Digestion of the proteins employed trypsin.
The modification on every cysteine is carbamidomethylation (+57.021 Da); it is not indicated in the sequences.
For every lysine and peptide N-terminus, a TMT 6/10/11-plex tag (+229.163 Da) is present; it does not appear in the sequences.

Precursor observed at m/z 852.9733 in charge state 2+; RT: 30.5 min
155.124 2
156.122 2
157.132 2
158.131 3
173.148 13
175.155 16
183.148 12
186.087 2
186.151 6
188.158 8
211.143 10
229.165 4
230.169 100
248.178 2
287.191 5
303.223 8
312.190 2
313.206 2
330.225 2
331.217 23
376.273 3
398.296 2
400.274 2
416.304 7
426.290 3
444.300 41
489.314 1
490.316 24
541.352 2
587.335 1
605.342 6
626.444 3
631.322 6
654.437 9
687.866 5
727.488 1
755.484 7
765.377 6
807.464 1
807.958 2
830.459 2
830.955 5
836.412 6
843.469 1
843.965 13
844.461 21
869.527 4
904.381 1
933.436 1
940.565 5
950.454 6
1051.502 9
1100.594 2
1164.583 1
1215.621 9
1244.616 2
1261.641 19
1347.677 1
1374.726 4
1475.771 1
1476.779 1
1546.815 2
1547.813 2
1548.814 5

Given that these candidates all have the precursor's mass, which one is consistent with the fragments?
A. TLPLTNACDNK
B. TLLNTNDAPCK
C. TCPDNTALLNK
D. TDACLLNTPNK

Answer: A, TLPLTNACDNK. Matched b and y ion counts: 21 for A, 7 for B, 6 for C and 6 for D.

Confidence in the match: 99%
Marked peaks: internal LP-CO at 183.148, internal NA at 186.087, internal LP at 211.143, intact tag at 230.169, a1 at 303.223, internal PLT at 312.190, b1 at 331.217, y1 at 376.273, a2 at 416.304, b2-H2O at 426.290, b2 at 444.300, y2 at 490.316, b3 at 541.352, y3-H2O at 587.335, y3 at 605.342, a4 at 626.444, y9++ at 631.322, b4 at 654.437, y10++ at 687.866, a5 at 727.488, b5 at 755.484, y4 at 765.377, y5 at 836.412, parent-H2O++ at 843.965, parent-NH3++ at 844.461, b6 at 869.527, y6-NH3 at 933.436, b7 at 940.565, y6 at 950.454, y7 at 1051.502, b8 at 1100.594, y8 at 1164.583, b9 at 1215.621, y9-NH3 at 1244.616, y9 at 1261.641, y10 at 1374.726